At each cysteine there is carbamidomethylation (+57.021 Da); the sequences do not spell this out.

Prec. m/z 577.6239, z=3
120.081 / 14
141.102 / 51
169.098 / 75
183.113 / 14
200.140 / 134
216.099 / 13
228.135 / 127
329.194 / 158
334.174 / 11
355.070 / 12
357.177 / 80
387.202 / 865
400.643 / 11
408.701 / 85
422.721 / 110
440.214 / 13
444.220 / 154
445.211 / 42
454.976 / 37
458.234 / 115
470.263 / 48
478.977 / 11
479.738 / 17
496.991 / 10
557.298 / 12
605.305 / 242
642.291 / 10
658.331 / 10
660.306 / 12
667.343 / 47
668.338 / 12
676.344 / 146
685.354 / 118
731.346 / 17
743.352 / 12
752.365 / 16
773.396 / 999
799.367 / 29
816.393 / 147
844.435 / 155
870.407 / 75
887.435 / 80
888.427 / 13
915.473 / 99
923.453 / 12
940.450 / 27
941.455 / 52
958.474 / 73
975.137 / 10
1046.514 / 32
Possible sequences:
#1 NLELSQMAAPAFEPGR, 0.99
Theoretical neutral mass: 1729.8458 Da
Share of listed intensity explained: 89%
Protein: Exosome complex component RRP45 (EXOSC9, Q06265)
Location: 79-94
Protein's organism: Homo sapiens
Measured neutral mass: 1729.850 Da
Stretches of unproven order: N1-L2, P14-R16
Explained peaks: 773.396 y7+ | 387.202 y7++ | 605.305 y5+ | 329.194 y3+ | 844.435 y8+ | 816.393 b7+ | 676.344 y6+ | 200.140 a2+ | 228.135 b2+ | 685.354 b6+ | 458.234 y4+ | 422.721 y8++ | 915.473 y9+ | 357.177 b3+ | 887.435 b8+ | 169.098 int. AP | 870.407 b8-NH3+ | 958.474 b9+ | 141.102 int. AP-CO | 470.263 b4+ | 667.343 b6-H2O+ | 445.211 int. PAFE | 1046.514 y10+ | 799.367 b7-NH3+ | 940.450 b9-H2O+ | 752.365 y14++ | 120.081 F immonium | 216.099 int. SQ | 557.298 b5+ | 658.331 y6-H2O+

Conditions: Sample species: Homo sapiens. Note that fragmentation was by HCD.